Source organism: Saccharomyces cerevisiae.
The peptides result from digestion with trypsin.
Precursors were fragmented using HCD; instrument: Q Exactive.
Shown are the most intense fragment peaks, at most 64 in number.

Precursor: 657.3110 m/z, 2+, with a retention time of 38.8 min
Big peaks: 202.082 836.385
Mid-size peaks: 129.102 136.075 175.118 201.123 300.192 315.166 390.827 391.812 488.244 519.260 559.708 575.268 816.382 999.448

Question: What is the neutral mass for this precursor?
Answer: The expression (m/z − 1.00728) × 2 evaluates to 1312.607 Da.

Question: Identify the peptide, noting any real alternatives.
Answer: SNIYNFSPSER (prob. 99%)

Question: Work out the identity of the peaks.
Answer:
136.075  Imm-Y
175.118  y1
202.082  b2
315.166  b3
488.244  y4
836.385  y7
999.448  y8

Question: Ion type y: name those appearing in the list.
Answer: y1, y4, y7 and y8.

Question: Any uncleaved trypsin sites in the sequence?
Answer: There are none.

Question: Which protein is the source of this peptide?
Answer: Pre-mRNA-splicing helicase BRR2 (BRR2, P32639), residues 1530 to 1540.

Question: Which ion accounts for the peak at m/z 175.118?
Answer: m/z: 175.118 | Ion: y1 | Description: the last residue (R), charge 1+